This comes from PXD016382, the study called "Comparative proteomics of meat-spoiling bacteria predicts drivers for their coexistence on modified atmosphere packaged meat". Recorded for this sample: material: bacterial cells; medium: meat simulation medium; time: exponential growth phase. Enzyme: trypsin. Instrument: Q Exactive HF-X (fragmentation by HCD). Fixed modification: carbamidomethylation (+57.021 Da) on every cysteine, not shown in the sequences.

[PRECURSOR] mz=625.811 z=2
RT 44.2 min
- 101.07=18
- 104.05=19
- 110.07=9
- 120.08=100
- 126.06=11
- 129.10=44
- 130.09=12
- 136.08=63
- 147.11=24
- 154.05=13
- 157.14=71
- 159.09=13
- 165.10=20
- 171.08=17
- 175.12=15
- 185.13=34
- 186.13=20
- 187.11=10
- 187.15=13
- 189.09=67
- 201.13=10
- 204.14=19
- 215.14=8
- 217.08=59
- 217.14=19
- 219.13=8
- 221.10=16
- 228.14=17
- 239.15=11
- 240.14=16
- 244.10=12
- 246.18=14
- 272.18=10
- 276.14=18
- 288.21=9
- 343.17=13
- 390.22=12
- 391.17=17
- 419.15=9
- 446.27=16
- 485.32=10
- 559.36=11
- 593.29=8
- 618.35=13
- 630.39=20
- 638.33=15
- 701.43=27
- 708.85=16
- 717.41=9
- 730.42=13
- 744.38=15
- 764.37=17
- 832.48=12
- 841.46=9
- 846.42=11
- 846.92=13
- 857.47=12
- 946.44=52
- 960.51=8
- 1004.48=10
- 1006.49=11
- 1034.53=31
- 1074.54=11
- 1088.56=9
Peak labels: [(147.11, "y1"), (246.18, "y2"), (446.27, "y4"), (559.36, "y5"), (630.39, "y6"), (701.43, "y7"), (832.48, "y8"), (1034.53, "y10"), (217.08, "b2"), (419.15, "b4"), (129.10, "y1-H2O"), (130.09, "y1-NH3"), (189.09, "a2"), (104.05, "immonium M")]
Proposed peptide: SESDMAALAEVK
Confidence: very high, 99%
PTMs: none; Chemical formula: C51H87N13O21S; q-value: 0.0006; Protein match: Transcription termination/antitermination protein NusA (nusA, A0AAW9JU36); Position in protein: 339-350; Protein's organism: Carnobacterium maltaromaticum; Measured neutral mass: 1249.607 Da; Order not fixed by the main ion series: S1-E2, S3-D4, A9-E10